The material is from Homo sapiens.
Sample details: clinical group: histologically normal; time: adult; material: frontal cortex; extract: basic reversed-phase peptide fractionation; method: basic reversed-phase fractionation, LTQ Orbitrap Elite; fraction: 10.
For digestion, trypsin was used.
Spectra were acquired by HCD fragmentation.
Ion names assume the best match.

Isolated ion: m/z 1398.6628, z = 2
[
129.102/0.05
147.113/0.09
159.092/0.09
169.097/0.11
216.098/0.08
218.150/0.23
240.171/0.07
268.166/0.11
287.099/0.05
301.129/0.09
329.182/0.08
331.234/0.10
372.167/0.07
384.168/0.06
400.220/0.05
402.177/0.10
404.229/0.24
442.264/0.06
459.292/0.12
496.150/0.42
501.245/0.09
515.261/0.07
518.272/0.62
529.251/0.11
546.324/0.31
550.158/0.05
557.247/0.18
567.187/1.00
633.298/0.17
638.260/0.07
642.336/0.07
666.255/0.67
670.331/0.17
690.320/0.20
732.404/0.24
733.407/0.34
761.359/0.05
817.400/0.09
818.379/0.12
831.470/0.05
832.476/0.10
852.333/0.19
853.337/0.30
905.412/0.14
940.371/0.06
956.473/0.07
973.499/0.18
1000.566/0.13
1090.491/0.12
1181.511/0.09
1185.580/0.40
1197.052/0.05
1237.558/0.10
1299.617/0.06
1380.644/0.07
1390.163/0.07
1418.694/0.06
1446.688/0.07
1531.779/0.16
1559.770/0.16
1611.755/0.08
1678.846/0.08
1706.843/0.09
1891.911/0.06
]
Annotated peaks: 147.113 is y1, 218.150 is y2, 404.229 is y3, 518.272 is y4, 633.298 is y5, 690.320 is y6, 761.359 is y7, 818.379 is y8, 905.412 is y9, 1090.491 is y11, 1237.558 is y12, 1611.755 is y15, 216.098 is b3, 557.247 is b6, 670.331 is b7, 817.400 is b8, 973.499 is b9, 1185.580 is b11, 1299.617 is b12, 1446.688 is b13, 1559.770 is b14, 1706.843 is b15, 1891.911 is b17, 1197.052 is b23^2, 129.102 is y1-H2O, 501.245 is y4-NH3, 402.177 is b5-H2O, 956.473 is b9-NH3, 529.251 is a6, 642.336 is a7, 1418.694 is a13, 1531.779 is a14, 1678.846 is a15, 1390.163 is precursor-NH3^2, 287.099 is GN[Deamidated]N internal, 301.129 is NW internal, 372.167 is NWA internal, 159.092 is imm. W
Call: SGAFGHLFRPDNFIFGQSGAGN[Deamidated]NWAK
Certainty: 95%
Theoretical neutral mass: 2795.3204 Da | Backbone bonds with an ion: 19 of 25 | Protein: Tubulin beta-3 chain (TUBB3, Q13509) | Observed mass: 2795.311 Da